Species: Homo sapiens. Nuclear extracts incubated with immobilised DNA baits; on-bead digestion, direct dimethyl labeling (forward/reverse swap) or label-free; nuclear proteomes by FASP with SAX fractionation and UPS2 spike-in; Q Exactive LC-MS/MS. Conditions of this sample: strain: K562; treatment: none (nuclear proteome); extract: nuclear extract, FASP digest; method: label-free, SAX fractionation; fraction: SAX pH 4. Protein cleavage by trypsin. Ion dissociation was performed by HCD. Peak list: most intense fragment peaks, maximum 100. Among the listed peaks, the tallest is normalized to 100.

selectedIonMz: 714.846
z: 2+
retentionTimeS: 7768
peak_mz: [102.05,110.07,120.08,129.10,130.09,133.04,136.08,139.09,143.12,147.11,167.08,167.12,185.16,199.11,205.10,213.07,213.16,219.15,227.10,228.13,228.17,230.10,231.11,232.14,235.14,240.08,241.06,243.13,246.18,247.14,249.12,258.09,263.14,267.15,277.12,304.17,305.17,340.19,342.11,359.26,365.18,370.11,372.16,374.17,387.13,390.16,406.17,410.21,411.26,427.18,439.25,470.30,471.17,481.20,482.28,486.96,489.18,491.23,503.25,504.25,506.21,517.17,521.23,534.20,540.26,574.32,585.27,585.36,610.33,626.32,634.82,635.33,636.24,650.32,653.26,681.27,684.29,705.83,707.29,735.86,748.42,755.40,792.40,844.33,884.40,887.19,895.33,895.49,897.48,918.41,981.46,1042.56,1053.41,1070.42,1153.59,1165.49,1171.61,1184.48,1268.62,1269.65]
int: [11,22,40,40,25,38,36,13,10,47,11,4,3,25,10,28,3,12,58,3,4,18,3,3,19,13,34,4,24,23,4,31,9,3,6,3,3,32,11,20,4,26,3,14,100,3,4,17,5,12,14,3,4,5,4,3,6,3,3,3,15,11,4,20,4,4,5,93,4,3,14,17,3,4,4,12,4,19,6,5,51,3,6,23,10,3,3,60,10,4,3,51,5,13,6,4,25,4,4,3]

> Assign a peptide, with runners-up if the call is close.
  C(+57.02)PEFFYPELVK (almost certain, 99%)

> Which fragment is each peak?
102.05 is imm E, 120.08 is imm F, 129.10 is y1-H2O, 130.09 is y1-NH3, 133.04 is a1, 136.08 is imm Y, 147.11 is y1, 185.16 is int(LV-CO), 199.11 is int(PE-CO), 213.16 is int(LV), 227.10 is int(PE), 228.17 is y2-H2O, 230.10 is a2, 240.08 is b2-H2O, 243.13 is int(EL), 246.18 is y2, 249.12 is int(EF-CO), 258.09 is b2, 277.12 is int(EF), 340.19 is int(PEL), 359.26 is y3, 372.16 is int(YPE-H2O), 374.17 is int(PEF), 387.13 is b3, 390.16 is int(YPE), 439.25 is int(PELV), 470.30 is y4-H2O, 503.25 is int(YPEL), 506.21 is a4, 521.23 is int(PEFF), 534.20 is b4, 585.36 is y5, 626.32 is y10-NH3^2, 634.82 is y10^2, 635.33 is y10^2 iso1, 681.27 is b5, 684.29 is int(PEFFY), 705.83 is p-H2O^2, 748.42 is y6, 844.33 is b6, 895.49 is y7, 1042.56 is y8, 1070.42 is b8, 1153.59 is y9-H2O, 1165.49 is b9-H2O, 1171.61 is y9

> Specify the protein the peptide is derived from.
Ubinuclein-1 (UBN1, Q9NPG3), residues 59 to 69.

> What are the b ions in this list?
b2, b3, b4, b5, b6 and b8.

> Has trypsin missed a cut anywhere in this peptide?
Zero missed sites.